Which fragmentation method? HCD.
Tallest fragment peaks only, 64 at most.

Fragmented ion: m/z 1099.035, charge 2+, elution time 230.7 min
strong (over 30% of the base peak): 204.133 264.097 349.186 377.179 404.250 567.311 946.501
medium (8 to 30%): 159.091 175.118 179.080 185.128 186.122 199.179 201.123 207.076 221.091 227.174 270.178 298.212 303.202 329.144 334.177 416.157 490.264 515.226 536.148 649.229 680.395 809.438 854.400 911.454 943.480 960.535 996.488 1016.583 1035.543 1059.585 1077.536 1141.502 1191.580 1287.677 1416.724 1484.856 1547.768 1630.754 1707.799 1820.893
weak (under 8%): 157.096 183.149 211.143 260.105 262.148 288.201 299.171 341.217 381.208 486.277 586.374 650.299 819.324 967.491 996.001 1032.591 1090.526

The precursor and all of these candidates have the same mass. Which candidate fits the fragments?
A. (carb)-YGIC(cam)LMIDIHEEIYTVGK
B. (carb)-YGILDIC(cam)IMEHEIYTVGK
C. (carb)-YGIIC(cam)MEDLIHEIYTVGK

Best fit: C

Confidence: 0.99
Matched peaks: 377.179 b3; 264.097 b2; 349.186 a3; 204.133 y2; 946.501 y8; 567.311 y5; 404.250 y4; 1707.799 y14; 490.264 b4; 303.202 y3; 201.123 int. TV; 1416.724 y12; 854.400 y14^2; 1547.768 y13; 207.076 b1; 227.174 int. II; 179.080 a1; 809.438 y7; 1059.585 y9; 186.122 y2-H2O; 1820.893 y15; 536.148 int. C(cam)MED; 199.179 int. II-CO; 1287.677 y11; 1630.754 b13; 680.395 y6; 996.001 y17^2; 1090.526 prec-NH3^2; 157.096 int. VG; 650.299 b5; 967.491 y16^2